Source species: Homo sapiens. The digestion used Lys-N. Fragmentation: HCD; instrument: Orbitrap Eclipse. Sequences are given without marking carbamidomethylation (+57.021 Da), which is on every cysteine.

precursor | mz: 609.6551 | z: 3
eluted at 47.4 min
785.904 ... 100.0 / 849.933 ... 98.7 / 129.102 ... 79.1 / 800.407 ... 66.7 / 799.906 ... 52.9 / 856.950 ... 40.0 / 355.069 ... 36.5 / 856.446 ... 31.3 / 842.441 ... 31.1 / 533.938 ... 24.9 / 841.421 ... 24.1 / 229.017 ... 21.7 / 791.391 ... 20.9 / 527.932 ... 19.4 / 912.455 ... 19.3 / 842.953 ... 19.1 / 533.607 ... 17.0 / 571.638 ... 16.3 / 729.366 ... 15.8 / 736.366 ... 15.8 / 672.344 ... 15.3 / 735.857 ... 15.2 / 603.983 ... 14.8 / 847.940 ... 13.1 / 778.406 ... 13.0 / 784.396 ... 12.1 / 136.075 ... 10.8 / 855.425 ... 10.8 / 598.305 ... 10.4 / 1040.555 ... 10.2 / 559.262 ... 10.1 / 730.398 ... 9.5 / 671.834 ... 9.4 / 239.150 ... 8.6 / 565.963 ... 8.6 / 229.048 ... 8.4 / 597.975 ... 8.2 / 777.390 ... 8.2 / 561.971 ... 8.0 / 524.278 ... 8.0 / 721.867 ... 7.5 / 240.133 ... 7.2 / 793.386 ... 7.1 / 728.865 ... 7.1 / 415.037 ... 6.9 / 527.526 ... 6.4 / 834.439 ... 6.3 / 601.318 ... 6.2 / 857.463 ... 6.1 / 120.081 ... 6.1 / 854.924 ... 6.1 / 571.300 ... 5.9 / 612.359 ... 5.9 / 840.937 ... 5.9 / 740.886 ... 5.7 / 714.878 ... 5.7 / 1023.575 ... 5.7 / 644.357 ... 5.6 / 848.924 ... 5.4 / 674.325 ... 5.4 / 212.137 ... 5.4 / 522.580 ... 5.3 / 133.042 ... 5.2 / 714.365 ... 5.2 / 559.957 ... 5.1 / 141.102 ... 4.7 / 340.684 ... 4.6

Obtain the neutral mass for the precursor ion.
1825.943 Da, from (m/z − 1.00728) × 3.

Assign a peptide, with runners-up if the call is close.
KQLVRDNADLRCELP - very strong

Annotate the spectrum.
- 120.081: b2-H2O++
- 133.042: Imm-C(cam)
- 239.150: b2-H2O+
- 240.133: b2-NH3+
- 559.262: internal LRCE
- 603.983: prec-NH3+++
- 674.325: y5+
- 729.366: y12++
- 777.390: y13-NH3++
- 785.904: y13++
- 791.391: b13-NH3++
- 799.906: b13++
- 800.407: b13++ M+1
- 840.937: y14-H2O++
- 841.421: y14-NH3++
- 847.940: b14-NH3++
- 849.933: y14++
- 856.446: b14++
- 856.950: b14++ M+1
- 1040.555: b9+

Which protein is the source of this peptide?
Kinesin-1 heavy chain (KIF5B, P33176), residues 847 to 861; number of other genes with the same peptide: 2.

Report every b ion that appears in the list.
b9, b13 and b14.

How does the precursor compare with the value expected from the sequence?
The expected m/z is 609.6562, making the error -1.9 ppm.

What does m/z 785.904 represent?
Assignment for m/z 785.904: y13++, i.e. the last 13 residues (LVRDNADLRCELP), charge 2+.